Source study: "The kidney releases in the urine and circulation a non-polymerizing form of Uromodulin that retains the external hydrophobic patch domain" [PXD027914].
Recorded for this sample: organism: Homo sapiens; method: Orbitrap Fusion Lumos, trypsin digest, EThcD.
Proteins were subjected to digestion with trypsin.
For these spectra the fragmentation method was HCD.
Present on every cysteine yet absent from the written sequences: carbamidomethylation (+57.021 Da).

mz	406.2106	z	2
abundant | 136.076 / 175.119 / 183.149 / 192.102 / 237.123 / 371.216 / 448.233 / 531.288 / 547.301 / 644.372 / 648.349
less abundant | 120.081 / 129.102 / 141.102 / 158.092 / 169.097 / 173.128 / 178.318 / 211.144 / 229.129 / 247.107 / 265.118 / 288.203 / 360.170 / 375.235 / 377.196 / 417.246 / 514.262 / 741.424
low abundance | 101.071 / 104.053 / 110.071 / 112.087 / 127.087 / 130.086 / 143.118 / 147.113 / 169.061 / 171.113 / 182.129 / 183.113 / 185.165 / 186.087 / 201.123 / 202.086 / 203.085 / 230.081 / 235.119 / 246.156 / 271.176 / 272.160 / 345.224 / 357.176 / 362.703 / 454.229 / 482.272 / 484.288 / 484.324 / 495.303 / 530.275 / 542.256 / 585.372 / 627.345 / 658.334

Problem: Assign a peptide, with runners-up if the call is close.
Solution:
- YTVAMAR (confidence 99%)

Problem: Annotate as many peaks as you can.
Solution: 136.076 = imm(Y), 547.301 = y5, 448.233 = y4, 648.349 = y6, 175.119 = y1, 237.123 = a2, 247.107 = b2-H2O, 377.196 = y3, 265.118 = b2, 229.129 = y2-NH3, 158.092 = y1-NH3, 360.170 = y3-NH3, 246.156 = y2, 112.087 = imm(R-NH3), 530.275 = y5-NH3, 272.160 = internal TVA, 104.053 = imm(M)